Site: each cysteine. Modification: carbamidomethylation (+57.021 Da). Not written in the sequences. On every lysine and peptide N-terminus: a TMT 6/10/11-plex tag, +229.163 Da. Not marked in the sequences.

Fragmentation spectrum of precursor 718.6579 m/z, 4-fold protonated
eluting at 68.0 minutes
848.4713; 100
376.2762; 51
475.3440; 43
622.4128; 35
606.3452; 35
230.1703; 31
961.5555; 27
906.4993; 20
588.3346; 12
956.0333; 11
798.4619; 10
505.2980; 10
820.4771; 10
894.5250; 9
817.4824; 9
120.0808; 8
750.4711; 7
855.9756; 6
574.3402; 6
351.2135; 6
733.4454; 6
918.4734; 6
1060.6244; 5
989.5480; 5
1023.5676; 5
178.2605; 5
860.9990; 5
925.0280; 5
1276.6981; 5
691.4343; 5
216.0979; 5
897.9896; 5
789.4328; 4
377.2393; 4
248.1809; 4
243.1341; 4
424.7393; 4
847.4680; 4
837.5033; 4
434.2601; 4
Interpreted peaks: y1 +K (376.2762); y2 +V (475.3440); y3 +F (622.4128); y4 +Q (750.4711); y5 +S (837.5033); y6 +G (894.5250); y7 +E (1023.5676); y10^2+ +KSQ (798.4619); y11^2+ +D (855.9756); y12^2+ +T (906.4993); y13^2+ +V (956.0333); b1 +F (377.2393); b2 +G (434.2601); b3 +A (505.2980); b4 +T (606.3452); b6 +LE (848.4713); b7 +I (961.5555); b8 +V (1060.6244); b10 +TD (1276.6981); b11^2+ +K (817.4824); b12^2+ +S (860.9990); b13^2+ +Q (925.0280); b14^2+ +E (989.5480); y4-NH3 (733.4454); y5-NH3 (820.4771); y11-NH3^2+ (847.4680); y12-NH3^2+ (897.9896); b4-H2O (588.3346); internal SQ (216.0979); internal LE (243.1341); internal TDK (574.3402); immonium F (120.0808); tag ion (230.1703)
Top candidate: FGATLEIVTDKSQEGSQFVK
Reliability: firm
Not ruled out: -
Mods: only the fixed ones | Calculated monoisotopic mass: 2870.5998 Da | Bonds covered: 18 of 19 | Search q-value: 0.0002 | Observed mass: 2870.602 Da | Order not shown by the fragments: L5-E6

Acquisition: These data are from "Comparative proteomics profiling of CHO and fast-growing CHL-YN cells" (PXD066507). This sample is of Cricetulus griseus origin. Recorded for this sample: tmt channels: CHO-K1-IgG cells, CHL-YN-IgG cells, lung tissue (triplicates); fraction: 12. The protease used was trypsin. The spectra come from Orbitrap Fusion Lumos, and fragmentation was by HCD.